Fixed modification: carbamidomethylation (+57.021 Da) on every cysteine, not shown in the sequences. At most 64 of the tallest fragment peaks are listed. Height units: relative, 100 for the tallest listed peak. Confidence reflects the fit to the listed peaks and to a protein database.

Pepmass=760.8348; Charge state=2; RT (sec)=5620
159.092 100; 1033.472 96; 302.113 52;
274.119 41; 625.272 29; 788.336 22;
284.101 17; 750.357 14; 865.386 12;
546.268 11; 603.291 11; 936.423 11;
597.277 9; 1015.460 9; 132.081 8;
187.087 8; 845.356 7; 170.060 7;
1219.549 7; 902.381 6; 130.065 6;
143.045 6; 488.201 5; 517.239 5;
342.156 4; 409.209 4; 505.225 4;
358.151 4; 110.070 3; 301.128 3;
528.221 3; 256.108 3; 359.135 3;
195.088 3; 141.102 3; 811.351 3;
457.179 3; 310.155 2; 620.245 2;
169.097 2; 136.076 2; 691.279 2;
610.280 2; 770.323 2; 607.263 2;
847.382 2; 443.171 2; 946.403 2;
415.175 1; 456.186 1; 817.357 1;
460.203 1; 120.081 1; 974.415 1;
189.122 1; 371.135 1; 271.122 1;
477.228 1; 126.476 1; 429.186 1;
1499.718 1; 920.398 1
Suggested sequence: DWWPADFGHYGGL
P(correct): 99%
Other candidates: -
Formula: C74H89N17O19
Intensity explained: 79%
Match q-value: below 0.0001
From protein: Catalase-peroxidase (katG, A0A8S8ZXI8)
Location: 72-84
Species: Sordaria macrospora
Termini: one end was not made by the enzyme
Marked peaks: 110.070 imm H; 120.081 imm F; 136.076 imm Y; 141.102 internal PA-CO; 159.092 imm W; 169.097 internal PA; 189.122 y2; 195.088 internal GH; 274.119 a2; 284.101 b2-H2O; 301.128 internal HY; 302.113 b2; 342.156 internal FGH; 358.151 internal GHY; 409.209 y4; 415.175 internal GHYG; 460.203 a3; 488.201 b3; 517.239 y10++; 546.268 y5; 603.291 y6; 610.280 y11++; 625.272 internal PADFGH; 750.357 y7; 847.382 y8-H2O; 865.386 y8; 936.423 y9; 1015.460 y10-H2O; 1033.472 y10; 1219.549 y11

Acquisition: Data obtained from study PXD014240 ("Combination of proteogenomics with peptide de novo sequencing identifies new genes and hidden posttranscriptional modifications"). Organism(s): Sordaria macrospora. Sample details: strain: R19027 (wild type); genotype: wild type; genome: PRJNA391581; material: mycelium; time: 7 days; medium: BMM liquid medium; method: trypsin digestion, pH 8. Cleavage enzyme: trypsin.